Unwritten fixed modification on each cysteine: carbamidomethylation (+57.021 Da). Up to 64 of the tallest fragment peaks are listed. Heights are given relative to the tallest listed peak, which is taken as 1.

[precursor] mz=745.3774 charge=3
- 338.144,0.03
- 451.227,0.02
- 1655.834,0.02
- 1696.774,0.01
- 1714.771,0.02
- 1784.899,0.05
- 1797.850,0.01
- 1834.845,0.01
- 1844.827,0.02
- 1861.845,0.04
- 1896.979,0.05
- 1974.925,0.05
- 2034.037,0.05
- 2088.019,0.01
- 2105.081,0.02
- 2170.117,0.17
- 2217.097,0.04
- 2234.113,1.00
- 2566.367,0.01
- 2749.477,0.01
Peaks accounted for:
1655.834,y13
1896.979,y15 +LQ
2034.037,y16 +H
2105.081,y17 +A
338.144,b3 +[Acetyl]-SAH
451.227,b4 +L
1714.771,b14
1861.845,b15 +F
1974.925,b16 +L
2088.019,b17 +I
1696.774,b14-H2O
1797.850,b15-CH4SO
1844.827,b15-NH3
2234.113,prec
Top candidate: [Acetyl]-SAHLQWM[Oxidation]VVRNCSSFLIK
Match probability: 0.99
Next best: -
Modified residues: acetylation on the N-terminus and oxidation on M7
Precursor mass error: -1.5 ppm
Backbone bonds with an ion: 9 of 17
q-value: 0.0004
Protein match: Large ribosomal subunit protein eL28 (Rpl28, P41105)
Residues: 2-19
Neutral mass: 2233.110 Da

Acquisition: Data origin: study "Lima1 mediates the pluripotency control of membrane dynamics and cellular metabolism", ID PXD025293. Origin (species): Mus musculus. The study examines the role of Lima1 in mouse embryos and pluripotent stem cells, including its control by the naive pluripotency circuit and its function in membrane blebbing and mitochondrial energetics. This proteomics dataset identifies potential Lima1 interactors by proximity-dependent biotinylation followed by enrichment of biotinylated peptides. The sample: treatment: proximity-dependent biotinylation of Lima1 interactors; extract: anti-biotin antibody enrichment of biotinylated peptides. The proteins were cleaved with trypsin. Data acquired on timsTOF Pro. The peak lists were processed by MaxQuant, which moves fragments of known charge to their 1+ m/z.